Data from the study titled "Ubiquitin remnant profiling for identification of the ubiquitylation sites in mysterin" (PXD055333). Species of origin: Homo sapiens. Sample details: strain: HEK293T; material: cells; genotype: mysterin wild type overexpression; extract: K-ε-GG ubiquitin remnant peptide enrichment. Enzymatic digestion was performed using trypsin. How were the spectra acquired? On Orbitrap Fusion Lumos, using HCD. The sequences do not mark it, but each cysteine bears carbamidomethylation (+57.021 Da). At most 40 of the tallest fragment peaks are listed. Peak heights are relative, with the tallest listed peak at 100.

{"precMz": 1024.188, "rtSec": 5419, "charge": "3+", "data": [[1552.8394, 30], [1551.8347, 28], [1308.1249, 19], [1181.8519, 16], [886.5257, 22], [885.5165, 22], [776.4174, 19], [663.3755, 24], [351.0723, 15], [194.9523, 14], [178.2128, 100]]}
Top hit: ETEDVNLAYEILEPEPTEIPALK[+114.0429]QSK 40%; alternatively ETEDVNLAYEILEPEPTEIPALKQSK[+114.0429] 20%
These differ only in where the modification sits.
Neutral mass: 3069.542 Da
Peak annotations under the best match: y11^2 = 663.3755, y13^2 = 776.4174, y7 = 885.5165, y7 iso1 = 886.5257, y13 = 1551.8347, y13 iso1 = 1552.8394